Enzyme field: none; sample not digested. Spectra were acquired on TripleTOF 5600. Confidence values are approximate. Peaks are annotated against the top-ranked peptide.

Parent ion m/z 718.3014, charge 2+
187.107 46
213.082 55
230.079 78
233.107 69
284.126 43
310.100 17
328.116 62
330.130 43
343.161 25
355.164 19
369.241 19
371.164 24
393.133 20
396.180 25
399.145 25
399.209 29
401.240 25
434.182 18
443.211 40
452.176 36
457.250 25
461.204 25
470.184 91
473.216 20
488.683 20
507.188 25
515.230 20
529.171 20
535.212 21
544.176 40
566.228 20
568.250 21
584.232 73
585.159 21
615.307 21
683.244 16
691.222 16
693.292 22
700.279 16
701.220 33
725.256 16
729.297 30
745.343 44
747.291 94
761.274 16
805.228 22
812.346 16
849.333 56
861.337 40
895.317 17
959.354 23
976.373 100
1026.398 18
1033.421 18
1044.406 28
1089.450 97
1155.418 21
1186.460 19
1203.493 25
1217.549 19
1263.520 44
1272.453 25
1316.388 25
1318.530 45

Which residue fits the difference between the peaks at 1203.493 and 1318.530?
The separation is 115.037, consistent with aspartate (D) at residue mass 115.027.

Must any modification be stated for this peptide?
None to report.

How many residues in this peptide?
Length: 13 residues.

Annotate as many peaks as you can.
328.12 [b3 +DPD]; 399.15 [b4 +A]; 470.18 [b5 +A]; 584.23 [b6 +N]; 747.29 [b7 +Y]; 861.34 [b8 +N]; 976.37 [b9 +D]; 1089.45 [b10 +I]; 1203.49 [b11 +N]; 1318.53 [b12 +D]; 330.13 [y3-NH3]; 443.21 [y4-NH3]; 310.10 [b3-H2O]; 452.18 [b5-H2O]; 566.23 [b6-H2O]; 729.30 [b7-H2O]; 959.35 [b9-NH3]; 1186.46 [b11-NH3]; 230.08 [internal-ND]; 284.13 [internal-PDA]; 343.16 [internal-NDI]; 355.16 [internal-PDAA]; 507.19 [internal-NYND]

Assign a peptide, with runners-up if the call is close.
1. DPDAANYNDINDV (confidence 95%)
2. PDDAANYNDINDV (confidence 5%)
These differ by one swap of neighbours.

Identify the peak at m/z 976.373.
m/z 976.373 is identified as b9, representing the first 9 residues (DPDAANYND), charge 1+.

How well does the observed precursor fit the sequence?
Expected m/z 718.3022; deviation -1.2 ppm.